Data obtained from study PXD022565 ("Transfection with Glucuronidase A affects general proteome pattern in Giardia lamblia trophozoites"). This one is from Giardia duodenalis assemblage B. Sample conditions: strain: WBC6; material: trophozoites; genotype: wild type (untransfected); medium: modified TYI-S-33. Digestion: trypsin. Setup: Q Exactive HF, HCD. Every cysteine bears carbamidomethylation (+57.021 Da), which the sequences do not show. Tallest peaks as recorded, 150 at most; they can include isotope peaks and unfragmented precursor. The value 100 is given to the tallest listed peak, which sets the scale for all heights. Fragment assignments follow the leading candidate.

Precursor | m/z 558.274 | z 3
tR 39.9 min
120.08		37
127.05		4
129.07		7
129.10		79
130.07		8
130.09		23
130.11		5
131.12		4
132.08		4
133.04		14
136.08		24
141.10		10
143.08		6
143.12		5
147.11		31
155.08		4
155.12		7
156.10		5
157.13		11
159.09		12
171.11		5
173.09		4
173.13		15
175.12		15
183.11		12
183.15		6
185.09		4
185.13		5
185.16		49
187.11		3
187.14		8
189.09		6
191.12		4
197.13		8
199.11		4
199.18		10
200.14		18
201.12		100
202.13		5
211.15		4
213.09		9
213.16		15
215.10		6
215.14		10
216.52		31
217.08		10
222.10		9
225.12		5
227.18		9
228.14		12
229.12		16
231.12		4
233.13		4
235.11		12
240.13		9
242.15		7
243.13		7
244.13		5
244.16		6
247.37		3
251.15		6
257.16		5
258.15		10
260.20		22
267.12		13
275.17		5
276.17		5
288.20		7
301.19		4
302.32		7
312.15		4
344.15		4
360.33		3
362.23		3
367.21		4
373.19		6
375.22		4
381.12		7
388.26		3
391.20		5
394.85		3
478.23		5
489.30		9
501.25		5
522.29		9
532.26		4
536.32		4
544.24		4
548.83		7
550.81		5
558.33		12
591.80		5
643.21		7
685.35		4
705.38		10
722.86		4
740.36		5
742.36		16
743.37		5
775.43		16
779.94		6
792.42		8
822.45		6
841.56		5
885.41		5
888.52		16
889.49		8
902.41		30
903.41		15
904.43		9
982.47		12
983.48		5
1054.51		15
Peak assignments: {"147.11": "y1+", "275.17": "y2+", "388.26": "y3+", "489.30": "y4+", "705.38": "y6+", "792.42": "y7+", "1054.51": "y9+", "591.80": "y10++", "722.86": "y12++", "229.12": "b2+", "344.15": "b3+", "129.10": "y1-H2O+", "130.09": "y1-NH3+", "257.16": "y2-H2O+", "258.15": "y2-NH3+", "201.12": "a2+", "391.20": "internal DFK", "478.23": "internal KDFS", "120.08": "F immonium", "130.11": "y1-H2O+ iso1", "202.13": "a2+ iso1"}
Peptide candidates:
- DLDFKDFSSETLQK [99%]
Monoisotopic mass: 1671.7992 Da; Bond coverage: 10 of 13; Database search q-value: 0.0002; Neutral mass: 1671.800 Da; Order not shown by the fragments: D1-L2, D6-F7, S9-E10
Probably co-isolated: VLCGYFDLK [z=2] - b2+ 213.16, y2+ 260.20, b3+ 373.19, y3+ 375.22, y4+ 522.29, y7+ 902.41